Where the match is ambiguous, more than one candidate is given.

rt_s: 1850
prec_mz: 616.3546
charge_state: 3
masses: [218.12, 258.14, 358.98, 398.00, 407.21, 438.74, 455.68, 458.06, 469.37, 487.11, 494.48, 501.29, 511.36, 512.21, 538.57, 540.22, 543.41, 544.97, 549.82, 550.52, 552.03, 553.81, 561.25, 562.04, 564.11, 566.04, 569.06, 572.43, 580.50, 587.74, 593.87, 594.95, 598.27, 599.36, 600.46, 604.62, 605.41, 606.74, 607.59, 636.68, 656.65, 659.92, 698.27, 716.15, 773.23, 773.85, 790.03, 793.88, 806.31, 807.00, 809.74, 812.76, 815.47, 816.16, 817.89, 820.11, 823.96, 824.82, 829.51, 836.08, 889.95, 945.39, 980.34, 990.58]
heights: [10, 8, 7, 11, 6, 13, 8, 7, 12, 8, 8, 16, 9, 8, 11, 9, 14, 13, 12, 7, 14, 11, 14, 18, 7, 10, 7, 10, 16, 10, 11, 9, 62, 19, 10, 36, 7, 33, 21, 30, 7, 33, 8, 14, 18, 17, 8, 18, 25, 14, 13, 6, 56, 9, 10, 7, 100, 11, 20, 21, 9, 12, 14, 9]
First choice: SLTNIPFVTGKKDLDAK
Confidence: 90%
Share of listed intensity explained: 26%
Organism: Trichococcus patagoniensis
Neutral mass: 1846.042 Da
Ion assignments: y2 218.12, y5 561.25, y10^3 358.98, y12^2 659.92, y15^2 823.96, y15^3 549.82, b9^2 487.11, b15^2 815.47, b5-18 511.36, b7 or y14^2 773.23

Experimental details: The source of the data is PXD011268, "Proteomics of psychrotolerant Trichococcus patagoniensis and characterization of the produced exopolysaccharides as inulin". The sample is from Trichococcus patagoniensis. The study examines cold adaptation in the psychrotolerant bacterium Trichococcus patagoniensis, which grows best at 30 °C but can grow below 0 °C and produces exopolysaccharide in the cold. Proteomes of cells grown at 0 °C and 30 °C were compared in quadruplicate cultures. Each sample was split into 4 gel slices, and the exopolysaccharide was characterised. Sample conditions: strain: DSM 18806T; material: cells; treatment: growth at 0 °C; extract: French press lysate, in-gel tryptic digest; fraction: gel slice c. Cleaved with trypsin. Instrument: LTQ Orbitrap (fragmentation by CID). Fragments were measured at unit resolution, so match them within 0.5 m/z.